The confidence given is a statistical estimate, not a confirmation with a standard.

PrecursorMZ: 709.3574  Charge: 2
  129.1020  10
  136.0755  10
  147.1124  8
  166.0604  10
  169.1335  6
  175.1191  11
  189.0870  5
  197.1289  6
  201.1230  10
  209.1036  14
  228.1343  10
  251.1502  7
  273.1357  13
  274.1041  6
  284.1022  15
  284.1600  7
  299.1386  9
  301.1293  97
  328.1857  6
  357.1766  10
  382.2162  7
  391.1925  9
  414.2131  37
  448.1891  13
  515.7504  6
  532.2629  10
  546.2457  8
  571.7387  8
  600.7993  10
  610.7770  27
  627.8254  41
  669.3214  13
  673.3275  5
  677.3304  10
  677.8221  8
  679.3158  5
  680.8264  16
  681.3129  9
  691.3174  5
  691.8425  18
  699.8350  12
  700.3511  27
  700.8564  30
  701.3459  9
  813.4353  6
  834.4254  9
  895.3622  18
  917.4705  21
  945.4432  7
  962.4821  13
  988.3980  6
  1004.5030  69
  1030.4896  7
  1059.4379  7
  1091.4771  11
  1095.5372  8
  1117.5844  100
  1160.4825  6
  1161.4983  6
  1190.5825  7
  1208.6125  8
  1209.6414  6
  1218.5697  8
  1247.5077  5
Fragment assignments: 136.0755 = Y immonium, 175.1191 = y1, 201.1230 = internal LS, 251.1502 = internal HL, 273.1357 = a2, 301.1293 = b2, 357.1766 = internal NEI, 391.1925 = y3, 414.2131 = b3, 627.8254 = y11^2, 700.3511 = parent-18^2, 700.8564 = parent-18^2 M+1, 917.4705 = y8, 1004.5030 = y9, 1117.5844 = y10
Putative peptide: YHLSGNEIISER (confidence 0.99)
PTMs: none; Chemical formula: C61H96N18O21; Monoisotopic mass: 1416.6997 Da; Precursor mass error: +0.4 ppm; Precursor neutral mass: 1416.700 Da

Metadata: The peptide ions were fragmented by HCD. No biological sample was used; the peptides were synthesised.